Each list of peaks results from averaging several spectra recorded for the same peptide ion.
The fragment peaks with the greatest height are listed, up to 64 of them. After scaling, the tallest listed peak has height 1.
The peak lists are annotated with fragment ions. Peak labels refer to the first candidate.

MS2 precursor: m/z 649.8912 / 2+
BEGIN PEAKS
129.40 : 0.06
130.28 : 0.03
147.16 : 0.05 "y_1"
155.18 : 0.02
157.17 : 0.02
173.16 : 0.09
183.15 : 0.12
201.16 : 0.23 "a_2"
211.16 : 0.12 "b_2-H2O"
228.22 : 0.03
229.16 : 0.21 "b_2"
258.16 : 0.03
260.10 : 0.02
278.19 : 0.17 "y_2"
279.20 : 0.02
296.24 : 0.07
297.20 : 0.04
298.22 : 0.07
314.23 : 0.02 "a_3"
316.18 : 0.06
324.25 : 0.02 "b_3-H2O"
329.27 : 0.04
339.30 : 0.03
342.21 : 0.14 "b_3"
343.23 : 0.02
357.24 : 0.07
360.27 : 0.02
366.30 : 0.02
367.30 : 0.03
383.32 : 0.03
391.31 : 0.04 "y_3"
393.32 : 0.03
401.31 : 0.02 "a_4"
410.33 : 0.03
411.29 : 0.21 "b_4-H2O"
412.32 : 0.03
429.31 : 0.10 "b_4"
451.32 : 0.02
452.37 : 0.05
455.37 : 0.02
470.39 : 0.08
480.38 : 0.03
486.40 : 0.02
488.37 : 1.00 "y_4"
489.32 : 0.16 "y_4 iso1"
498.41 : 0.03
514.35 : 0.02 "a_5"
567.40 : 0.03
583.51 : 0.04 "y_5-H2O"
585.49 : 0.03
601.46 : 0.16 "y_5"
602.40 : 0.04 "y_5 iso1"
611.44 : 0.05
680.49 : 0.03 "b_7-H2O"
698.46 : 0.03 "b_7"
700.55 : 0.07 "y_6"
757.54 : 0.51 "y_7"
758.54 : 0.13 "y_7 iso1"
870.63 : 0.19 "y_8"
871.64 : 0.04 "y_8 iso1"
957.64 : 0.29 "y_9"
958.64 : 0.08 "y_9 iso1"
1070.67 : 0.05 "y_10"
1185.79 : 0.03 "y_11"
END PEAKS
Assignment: LDISLGVIPLMK - 99%
Modifications: none | Calculated mass: 1297.7679 Da | Intensity explained: 75% | Bonds covered: 11 of 11 | Protein: Arginine biosynthesis bifunctional protein ArgJ, chloroplastic (C0PF72) | Species: Zea mays

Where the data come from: The sample was prepared from Zea mays. Fragmentation mode: HCD. Fragment masses are of low resolution, good to about 0.5 m/z.